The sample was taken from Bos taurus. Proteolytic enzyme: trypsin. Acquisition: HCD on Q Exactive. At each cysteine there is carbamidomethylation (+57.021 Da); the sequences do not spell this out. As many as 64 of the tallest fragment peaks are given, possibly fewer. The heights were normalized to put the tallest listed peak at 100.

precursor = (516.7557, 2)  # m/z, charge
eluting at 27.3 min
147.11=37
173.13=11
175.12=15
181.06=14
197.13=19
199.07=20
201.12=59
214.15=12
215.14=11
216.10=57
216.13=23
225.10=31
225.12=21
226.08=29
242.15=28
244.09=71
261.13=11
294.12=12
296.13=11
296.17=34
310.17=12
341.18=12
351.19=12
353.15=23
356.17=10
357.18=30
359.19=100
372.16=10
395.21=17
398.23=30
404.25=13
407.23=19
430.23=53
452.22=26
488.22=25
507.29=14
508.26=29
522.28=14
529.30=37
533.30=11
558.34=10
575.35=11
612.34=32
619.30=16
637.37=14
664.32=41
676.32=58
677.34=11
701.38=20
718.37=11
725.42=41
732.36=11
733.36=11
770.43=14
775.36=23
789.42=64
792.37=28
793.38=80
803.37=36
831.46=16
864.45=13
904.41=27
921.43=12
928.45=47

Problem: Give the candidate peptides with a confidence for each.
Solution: NEIM(ox)VAPDK
Probability: 99%

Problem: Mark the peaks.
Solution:
  359.19 y3
  244.09 b2
  789.42 y7
  216.10 a2
  430.23 y4
  725.42 y7-CH4SO
  147.11 y1
  529.30 y5
  612.34 y6-CH4SO
  357.18 b3
  226.08 b2-H2O
  395.21 y7^2
  341.18 y3-H2O

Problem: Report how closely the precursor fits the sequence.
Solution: Taking 516.7551 as the calculated m/z, the error equals +1.1 ppm.

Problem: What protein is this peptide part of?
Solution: Dynein light chain roadblock-type 1 (DYNLRB1, Q3T140), residues 76 to 84.

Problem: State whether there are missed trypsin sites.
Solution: Missed sites: 0.

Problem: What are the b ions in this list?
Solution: b2 and b3.